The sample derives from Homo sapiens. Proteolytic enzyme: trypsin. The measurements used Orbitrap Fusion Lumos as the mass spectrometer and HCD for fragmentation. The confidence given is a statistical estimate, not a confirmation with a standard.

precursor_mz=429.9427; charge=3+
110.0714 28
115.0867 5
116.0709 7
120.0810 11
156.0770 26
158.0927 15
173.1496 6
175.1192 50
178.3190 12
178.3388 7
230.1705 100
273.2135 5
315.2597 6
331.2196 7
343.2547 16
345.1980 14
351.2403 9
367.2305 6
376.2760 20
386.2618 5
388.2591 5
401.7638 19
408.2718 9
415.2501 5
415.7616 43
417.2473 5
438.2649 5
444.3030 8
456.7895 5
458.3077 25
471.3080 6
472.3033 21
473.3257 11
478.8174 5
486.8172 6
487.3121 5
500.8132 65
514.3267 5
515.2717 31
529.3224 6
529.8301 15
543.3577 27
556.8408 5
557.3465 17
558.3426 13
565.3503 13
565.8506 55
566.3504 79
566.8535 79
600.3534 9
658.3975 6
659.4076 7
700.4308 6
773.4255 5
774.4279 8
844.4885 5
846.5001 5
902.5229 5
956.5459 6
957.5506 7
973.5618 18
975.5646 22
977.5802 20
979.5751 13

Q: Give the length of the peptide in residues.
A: The peptide has 8 residues.

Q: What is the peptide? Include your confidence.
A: (+229.16)-GGK(+229.16)ELGLR (90%) or (+229.16)-DLK(+229.16)QGLR (5%)

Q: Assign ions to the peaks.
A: y1-NH3 (158.0927) | y1 (175.1192) | cleaved tag (230.1705) | b3²⁺ (351.2403) | b4²⁺ (415.7616) | y4 (458.3077) | b5²⁺ (472.3033) | b6²⁺ (500.8132)

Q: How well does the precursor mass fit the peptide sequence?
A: The error is -1.0 ppm relative to the theoretical m/z of 429.9431.

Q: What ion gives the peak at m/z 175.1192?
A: The signal at m/z 175.1192 is annotated y1: the last residue (R), charge 1+.

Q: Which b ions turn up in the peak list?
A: b3, b4, b5 and b6.

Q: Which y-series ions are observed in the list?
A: y1 and y4.